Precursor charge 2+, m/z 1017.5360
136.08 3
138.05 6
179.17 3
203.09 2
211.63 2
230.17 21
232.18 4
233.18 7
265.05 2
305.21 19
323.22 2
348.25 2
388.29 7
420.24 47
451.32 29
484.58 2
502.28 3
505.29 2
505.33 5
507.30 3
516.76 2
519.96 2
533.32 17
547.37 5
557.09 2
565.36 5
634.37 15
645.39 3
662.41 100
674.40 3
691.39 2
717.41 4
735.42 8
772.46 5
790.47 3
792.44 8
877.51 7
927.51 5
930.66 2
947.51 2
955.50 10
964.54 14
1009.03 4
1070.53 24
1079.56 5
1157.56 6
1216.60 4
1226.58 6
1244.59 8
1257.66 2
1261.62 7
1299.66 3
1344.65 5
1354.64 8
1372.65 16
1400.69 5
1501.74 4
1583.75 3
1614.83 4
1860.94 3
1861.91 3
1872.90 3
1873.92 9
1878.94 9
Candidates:
  [+304.2071]-DITTGYDSSQPNK[+304.2071] - 0.99
Chemical formula: C75[13C]14H142N18[15N]4O31
Precursor error: +0.6 ppm
Share of listed intensity explained: 77%
Bond coverage: 12 of 12
Organism: Mus musculus
Observed mass: 2033.057 Da
Order taken from the database: none
Interpreted peaks:
136.08 3 imm Y
138.05 6 none
179.17 3 none
203.09 2 none
211.63 2 none
230.17 21 none
232.18 4 none
233.18 7 none
265.05 2 none
305.21 19 whole tag
323.22 2 none
348.25 2 none
388.29 7 none
420.24 47 b1
451.32 29 y1
484.58 2 none
502.28 3 none
505.29 2 none
505.33 5 a2
507.30 3 none
516.76 2 none
519.96 2 none
533.32 17 b2
547.37 5 none
557.09 2 none
565.36 5 y2
634.37 15 b3
645.39 3 y3-NH3
662.41 100 y3
674.40 3 none
691.39 2 none
717.41 4 b4-H2O
735.42 8 b4
772.46 5 y4-H2O
790.47 3 y4
792.44 8 b5
877.51 7 y5
927.51 5 a6
930.66 2 none
947.51 2 y6-NH3
955.50 10 b6
964.54 14 y6
1009.03 4 precursor-NH3++
1070.53 24 b7
1079.56 5 y7
1157.56 6 b8
1216.60 4 a9
1226.58 6 b9-H2O
1244.59 8 b9
1257.66 2 none
1261.62 7 none
1299.66 3 none
1344.65 5 a10
1354.64 8 b10-H2O
1372.65 16 b10
1400.69 5 y10
1501.74 4 y11
1583.75 3 b12
1614.83 4 y12
1860.94 3 none
1861.91 3 none
1872.90 3 none
1873.92 9 none
1878.94 9 none

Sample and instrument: The sample material stems from Mus musculus. Conditions of this sample: strain: C57BL/6J; genotype: wild type; mixed in run: ages 6, 15, 24 and 30 months. The digest was prepared with trypsin. Acquired on Orbitrap Fusion Lumos.